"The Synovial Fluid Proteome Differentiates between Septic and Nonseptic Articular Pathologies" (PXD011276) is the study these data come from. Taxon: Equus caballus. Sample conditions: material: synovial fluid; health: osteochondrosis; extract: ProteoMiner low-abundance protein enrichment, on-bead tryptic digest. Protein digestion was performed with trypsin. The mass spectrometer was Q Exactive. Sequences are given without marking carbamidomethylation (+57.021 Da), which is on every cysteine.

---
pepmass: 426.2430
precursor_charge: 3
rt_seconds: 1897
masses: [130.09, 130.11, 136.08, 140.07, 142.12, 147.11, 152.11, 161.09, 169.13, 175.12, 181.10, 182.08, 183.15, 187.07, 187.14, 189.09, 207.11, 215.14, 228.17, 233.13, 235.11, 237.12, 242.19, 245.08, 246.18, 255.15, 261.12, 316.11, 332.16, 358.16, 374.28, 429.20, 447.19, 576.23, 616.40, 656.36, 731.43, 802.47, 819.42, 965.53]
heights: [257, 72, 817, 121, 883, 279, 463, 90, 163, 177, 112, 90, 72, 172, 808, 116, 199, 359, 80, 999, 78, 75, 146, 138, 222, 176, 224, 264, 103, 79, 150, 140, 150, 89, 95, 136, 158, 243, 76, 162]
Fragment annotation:
m/z 147.11: y1
m/z 246.18: y2
m/z 374.28: y3
m/z 616.40: y5
m/z 731.43: y6
m/z 802.47: y7
m/z 965.53: y8
m/z 215.14: b2
m/z 130.09: y1-17
m/z 228.17: y2-18
m/z 187.14: a2
m/z 316.11: internal ADE
m/z 332.16: internal PYA
m/z 358.16: internal DEL
m/z 429.20: internal ADEL
m/z 447.19: internal PYAD
m/z 576.23: internal PYADE
m/z 136.08: immonium Y
Matches:
#1 LTPYADELKVK	almost certain
Mods: none | Molecular formula: C59H97N13O18 | Mass error: -0.2 ppm | Bonds covered: 8 of 10 | From protein: Apolipoprotein A-IV (APOA4, F6RZ27) | Taxon: Equus caballus | Observed mass: 1275.707 Da | Order not fixed by the main ion series: L1-T2, E7-L8